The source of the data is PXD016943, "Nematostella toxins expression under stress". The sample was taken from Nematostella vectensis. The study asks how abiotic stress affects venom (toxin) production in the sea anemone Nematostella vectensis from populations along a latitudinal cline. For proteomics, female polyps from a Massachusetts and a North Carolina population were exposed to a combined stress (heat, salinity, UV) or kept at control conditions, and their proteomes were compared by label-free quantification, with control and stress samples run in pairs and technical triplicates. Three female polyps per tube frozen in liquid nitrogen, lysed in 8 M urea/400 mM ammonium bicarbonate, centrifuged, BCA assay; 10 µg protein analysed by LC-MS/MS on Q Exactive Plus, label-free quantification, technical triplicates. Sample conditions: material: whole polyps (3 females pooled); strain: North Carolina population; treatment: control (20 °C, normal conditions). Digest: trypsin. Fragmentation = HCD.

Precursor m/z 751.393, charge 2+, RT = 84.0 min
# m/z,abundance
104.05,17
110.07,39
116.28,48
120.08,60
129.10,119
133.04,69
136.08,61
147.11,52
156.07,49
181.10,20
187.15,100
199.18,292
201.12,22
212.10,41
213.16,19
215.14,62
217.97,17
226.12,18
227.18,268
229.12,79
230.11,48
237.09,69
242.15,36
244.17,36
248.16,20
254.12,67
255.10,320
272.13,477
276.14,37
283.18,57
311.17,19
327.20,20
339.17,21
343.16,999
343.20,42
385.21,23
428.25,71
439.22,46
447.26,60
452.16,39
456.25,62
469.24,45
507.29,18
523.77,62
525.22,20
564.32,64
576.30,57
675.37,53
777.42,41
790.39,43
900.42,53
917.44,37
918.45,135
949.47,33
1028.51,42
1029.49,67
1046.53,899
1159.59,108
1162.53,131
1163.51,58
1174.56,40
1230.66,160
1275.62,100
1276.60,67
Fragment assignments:
147.11 y1 +K
248.16 y2 +T
447.26 y4 +AQ
576.30 y5 +E
675.37 y6 +V
790.39 y7 +D
918.45 y9 +GA
1162.53 y11 +DE
1275.62 y12 +L
227.18 b2 +LL
129.10 y1-H2O
1029.49 y10-H2O
199.18 a2
343.16 internal-GADV
Call: LLLDEGADVEAQTK
Match confidence: very high
Competing matches: none close
Modified residues: none; Calculated mass: 1500.7672 Da; Share of listed intensity explained: 38%; Source protein: Uncharacterized protein (NEMVEDRAFT_v1g92292, A7RSW0); Taxon: Nematostella vectensis; Precursor neutral mass: 1500.771 Da